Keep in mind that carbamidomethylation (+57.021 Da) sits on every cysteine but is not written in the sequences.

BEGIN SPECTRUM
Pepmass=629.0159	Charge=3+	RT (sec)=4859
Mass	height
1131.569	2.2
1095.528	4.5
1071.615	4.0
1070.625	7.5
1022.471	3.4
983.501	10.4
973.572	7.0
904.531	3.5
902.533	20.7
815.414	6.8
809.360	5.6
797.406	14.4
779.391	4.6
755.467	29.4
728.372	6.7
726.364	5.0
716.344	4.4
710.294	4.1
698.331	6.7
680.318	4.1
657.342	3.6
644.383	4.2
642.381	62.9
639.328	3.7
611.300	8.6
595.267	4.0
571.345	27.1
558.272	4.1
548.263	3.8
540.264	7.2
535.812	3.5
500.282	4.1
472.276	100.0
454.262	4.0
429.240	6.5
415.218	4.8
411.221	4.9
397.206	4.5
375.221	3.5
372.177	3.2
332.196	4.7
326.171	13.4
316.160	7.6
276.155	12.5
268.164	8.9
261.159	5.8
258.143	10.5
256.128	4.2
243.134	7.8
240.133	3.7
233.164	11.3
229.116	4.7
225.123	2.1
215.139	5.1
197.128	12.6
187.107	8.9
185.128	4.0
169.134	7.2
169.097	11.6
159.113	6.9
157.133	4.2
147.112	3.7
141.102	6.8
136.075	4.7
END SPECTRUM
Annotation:
| m/z | ion |
|---|---|
| 147.112 | y(1) +K |
| 276.155 | y(2) +E |
| 375.221 | y(3) +V |
| 472.276 | y(4) +P |
| 571.345 | y(5) +V |
| 642.381 | y(6) +A |
| 755.467 | y(7) +L |
| 902.533 | y(8) +F |
| 973.572 | y(9) +A |
| 1070.625 | y(10) +P |
| 535.812 | y(10)++ |
| 187.107 | b(2) +VS |
| 415.218 | b(4) +VQ(+0.98) |
| 657.342 | b(6) +LE |
| 728.372 | b(7) +A |
| 815.414 | b(8) +S |
| 983.501 | b(10) +PA |
| 258.143 | y(2)-H2O |
| 454.262 | y(4)-H2O |
| 169.097 | b(2)-H2O |
| 268.164 | b(3)-H2O |
| 397.206 | b(4)-H2O |
| 639.328 | b(6)-H2O |
| 797.406 | b(8)-H2O |
| 159.113 | a(2) |
| 157.133 | int(LA-CO) |
| 169.134 | int(VP-CO) |
| 185.128 | int(LA) |
| 197.128 | int(VP) |
| 215.139 | int(Q(+0.98)L-CO) |
| 229.116 | int(VQ(+0.98)) |
| 233.164 | int(FL-CO) |
| 243.134 | int(Q(+0.98)L) |
| 256.128 | int(ASP) |
| 261.159 | int(FL) |
| 326.171 | int(PVE) |
| 332.196 | int(AFL) |
| 372.177 | int(Q(+0.98)LE) |
First choice: VSVQ(+0.98)LEASPAFLAVPVEK (confidence 0.99)
Modifications: deamidation on Q4; Formula: C87H141N19O27; Matched intensity: 79%; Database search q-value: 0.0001; Residues the ladder does not order: V1-S2, V3-Q4, L5-E6

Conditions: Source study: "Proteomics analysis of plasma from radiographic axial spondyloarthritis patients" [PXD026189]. The specimen is from Homo sapiens. The sample: material: depleted plasma; time: baseline; treatment: none (pre-treatment); clinical group: axial spondyloarthritis, responder. The peptides come from proteins digested with trypsin. The instrument used was Q Exactive HF.